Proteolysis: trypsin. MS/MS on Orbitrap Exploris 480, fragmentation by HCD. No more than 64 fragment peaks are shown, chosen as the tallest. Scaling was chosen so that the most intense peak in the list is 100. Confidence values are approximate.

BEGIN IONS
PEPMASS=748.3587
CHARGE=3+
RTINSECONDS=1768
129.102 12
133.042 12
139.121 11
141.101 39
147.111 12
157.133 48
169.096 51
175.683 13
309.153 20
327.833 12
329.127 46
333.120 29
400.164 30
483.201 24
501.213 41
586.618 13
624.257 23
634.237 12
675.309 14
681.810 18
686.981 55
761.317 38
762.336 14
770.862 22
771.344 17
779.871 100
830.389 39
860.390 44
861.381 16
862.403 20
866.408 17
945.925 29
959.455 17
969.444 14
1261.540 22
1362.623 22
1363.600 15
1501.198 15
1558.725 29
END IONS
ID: ALPAC[Carbamidomethyl]ATPVTNGMVVHTC[Carbamidomethyl]SEK
Assignment confidence: good
Precursor error: -0.1 ppm
Matched intensity: 78%
Cleavages seen: 11 of 20
Neutral mass: 2242.054 Da
Explained peaks:
- 147.111: y1
- 624.257: y5
- 761.317: y6
- 860.390: y7
- 959.455: y8
- 1261.540: y11
- 1362.623: y12
- 681.810: y12(2+)
- 1558.725: y14
- 779.871: y14(2+)
- 830.389: y15(2+)
- 945.925: y17(2+)
- 686.981: y19(3+)
- 129.102: y1-H2O
- 770.862: y14-H2O(2+)
- 771.344: y14-NH3(2+)
- 157.133: a2
- 141.101: int. PA-CO
- 169.096: int. PA
- 329.127: int. PAC[Carbamidomethyl]
- 333.120: int. C[Carbamidomethyl]AT
- 400.164: int. PAC[Carbamidomethyl]A
- 501.213: int. PAC[Carbamidomethyl]AT
- 133.042: imm. C(cam)